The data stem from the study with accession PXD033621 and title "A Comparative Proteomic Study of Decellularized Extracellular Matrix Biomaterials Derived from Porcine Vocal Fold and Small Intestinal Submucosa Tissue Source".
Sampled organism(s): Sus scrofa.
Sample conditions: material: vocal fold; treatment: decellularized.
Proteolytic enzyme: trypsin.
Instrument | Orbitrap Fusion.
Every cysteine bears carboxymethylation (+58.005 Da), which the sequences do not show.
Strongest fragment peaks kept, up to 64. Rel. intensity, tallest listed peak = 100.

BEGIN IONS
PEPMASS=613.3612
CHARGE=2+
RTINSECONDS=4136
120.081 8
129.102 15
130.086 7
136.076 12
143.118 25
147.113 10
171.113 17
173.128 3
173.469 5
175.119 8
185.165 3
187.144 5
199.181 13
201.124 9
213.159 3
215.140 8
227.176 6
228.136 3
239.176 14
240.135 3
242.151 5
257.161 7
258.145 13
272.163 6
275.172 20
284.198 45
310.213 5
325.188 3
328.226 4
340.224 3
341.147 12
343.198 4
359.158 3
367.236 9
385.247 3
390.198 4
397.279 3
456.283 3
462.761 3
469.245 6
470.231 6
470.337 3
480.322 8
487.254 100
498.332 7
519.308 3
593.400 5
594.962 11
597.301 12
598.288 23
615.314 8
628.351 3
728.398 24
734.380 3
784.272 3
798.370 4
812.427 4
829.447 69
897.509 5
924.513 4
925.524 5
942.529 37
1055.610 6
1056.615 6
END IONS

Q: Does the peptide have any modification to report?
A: No modification to report.

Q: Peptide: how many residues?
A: A total of 11 residues.

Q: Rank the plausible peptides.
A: GLLLTLQPDQK 99%

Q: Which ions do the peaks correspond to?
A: 147.113 y1; 275.172 y2; 390.198 y3; 487.254 y4; 615.314 y5; 728.398 y6; 829.447 y7; 942.529 y8; 1055.610 y9; 171.113 b2; 284.198 b3; 397.279 b4; 498.332 b5; 129.102 y1-H2O; 130.086 y1-NH3; 257.161 y2-H2O; 258.145 y2-NH3; 469.245 y4-H2O; 470.231 y4-NH3; 597.301 y5-H2O; 598.288 y5-NH3; 812.427 y7-NH3; 924.513 y8-H2O; 462.761 y8-H2O²⁺; 519.308 y9-H2O²⁺; 480.322 b5-H2O; 593.400 b6-H2O; 143.118 a2; 470.337 a5; 187.144 internal LT-CO; 199.181 internal LL-CO; 215.140 internal LT; 227.176 internal LL; 242.151 internal LQ; 310.213 internal LLT-H2O; 325.188 internal TLQ-H2O; 328.226 internal LLT; 341.147 internal QPD; 343.198 internal TLQ; 456.283 internal LTLQ; 1056.615 y9 M+1

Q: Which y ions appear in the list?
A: y1, y2, y3, y4, y5, y6, y7, y8 and y9.

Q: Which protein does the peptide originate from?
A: Lysosomal acid glucosylceramidase (GBA1, Q70KH2), residues 103 to 113 (other genes whose proteins hold it: 1).

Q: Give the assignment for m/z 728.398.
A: It is y6 at m/z 728.398: the last 6 residues (LQPDQK), charge 1+.

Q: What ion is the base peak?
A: The peak at m/z 487.254 is assigned to y4, which represents the last 4 residues (PDQK), charge 1+.